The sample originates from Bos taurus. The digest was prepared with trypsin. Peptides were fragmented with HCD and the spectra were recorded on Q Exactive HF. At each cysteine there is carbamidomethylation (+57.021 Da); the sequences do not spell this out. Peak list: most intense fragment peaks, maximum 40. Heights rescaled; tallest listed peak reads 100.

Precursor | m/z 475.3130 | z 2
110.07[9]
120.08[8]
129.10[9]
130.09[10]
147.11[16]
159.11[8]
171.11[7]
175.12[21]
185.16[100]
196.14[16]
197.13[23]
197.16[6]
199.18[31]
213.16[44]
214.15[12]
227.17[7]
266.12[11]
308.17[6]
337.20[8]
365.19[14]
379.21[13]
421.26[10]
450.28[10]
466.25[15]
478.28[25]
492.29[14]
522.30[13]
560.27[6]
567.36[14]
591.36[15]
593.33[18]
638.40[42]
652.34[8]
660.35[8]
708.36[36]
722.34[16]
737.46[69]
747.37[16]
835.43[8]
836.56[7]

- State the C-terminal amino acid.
  K, that is, lysine.

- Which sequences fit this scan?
  1. LVVAGHLLK - 99%

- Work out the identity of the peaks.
  185.16 = a2; 737.46 = y7; 213.16 = b2; 638.40 = y6; 199.18 = internal LL-CO; 147.11 = y1; 567.36 = y5; 365.19 = internal VAGH; 379.21 = internal AGHL; 266.12 = internal AGH; 421.26 = internal GHLL; 130.09 = y1-NH3; 129.10 = y1-H2O; 110.07 = immonium H; 227.17 = internal LL; 171.11 = internal VA; 308.17 = internal GHL

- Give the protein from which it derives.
  Short-chain specific acyl-CoA dehydrogenase, mitochondrial (ACADS, Q3ZBF6), residues 400 to 408.